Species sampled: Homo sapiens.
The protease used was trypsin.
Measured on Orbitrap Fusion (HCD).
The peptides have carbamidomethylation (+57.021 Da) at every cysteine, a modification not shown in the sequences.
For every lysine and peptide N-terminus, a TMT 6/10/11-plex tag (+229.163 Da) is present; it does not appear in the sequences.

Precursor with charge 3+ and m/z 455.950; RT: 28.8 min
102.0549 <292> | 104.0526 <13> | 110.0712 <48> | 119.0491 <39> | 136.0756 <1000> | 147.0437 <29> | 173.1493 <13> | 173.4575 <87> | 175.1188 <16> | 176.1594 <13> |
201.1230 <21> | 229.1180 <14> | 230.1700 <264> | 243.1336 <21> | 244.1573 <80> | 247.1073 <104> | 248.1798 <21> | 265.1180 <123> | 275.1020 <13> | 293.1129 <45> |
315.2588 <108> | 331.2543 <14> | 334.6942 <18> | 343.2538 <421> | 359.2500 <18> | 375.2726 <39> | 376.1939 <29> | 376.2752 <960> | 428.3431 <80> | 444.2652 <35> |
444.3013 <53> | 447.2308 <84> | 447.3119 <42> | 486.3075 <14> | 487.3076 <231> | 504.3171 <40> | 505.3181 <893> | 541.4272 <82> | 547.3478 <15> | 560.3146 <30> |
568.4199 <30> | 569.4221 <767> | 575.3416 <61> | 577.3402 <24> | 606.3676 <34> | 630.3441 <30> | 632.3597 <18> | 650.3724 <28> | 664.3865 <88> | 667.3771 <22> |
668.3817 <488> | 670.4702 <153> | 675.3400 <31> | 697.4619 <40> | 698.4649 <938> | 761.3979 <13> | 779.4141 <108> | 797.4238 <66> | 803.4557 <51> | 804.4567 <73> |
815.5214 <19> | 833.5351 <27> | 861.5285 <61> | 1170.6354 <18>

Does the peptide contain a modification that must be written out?
None.

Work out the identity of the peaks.
imm E = 102.0549 | imm Y = 136.0756 | cleaved tag = 230.1700 | LE internal = 243.1336 | y(2)-H2O++ = 244.1573 | EY-CO internal = 265.1180 | EY-H2O internal = 275.1020 | EY internal = 293.1129 | a(1) = 315.2588 | y(3)++ = 334.6942 | b(1) = 343.2538 | y(1)-NH3 = 359.2500 | y(1) = 376.2752 | a(2) = 428.3431 | y(2)-H2O = 487.3076 | y(2) = 505.3181 | a(3) = 541.4272 | b(3) = 569.4221 | y(3)-H2O = 650.3724 | y(3) = 668.3817 | a(4) = 670.4702 | b(4) = 698.4649 | y(4)-H2O = 779.4141 | y(4) = 797.4238 | a(5) = 833.5351 | b(5) = 861.5285

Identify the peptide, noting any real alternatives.
LLLEYEK (0.95)
Likely also present: LTMLDIASNR (3+, m/z 454.92): y(1) = 175.1188 | y(3) = 376.1939 | b(2) = 444.3013 | y(4) = 447.2308 | y(5) = 560.3146 | b(3) = 575.3416 | y(6) = 675.3400 | b(5) = 803.4557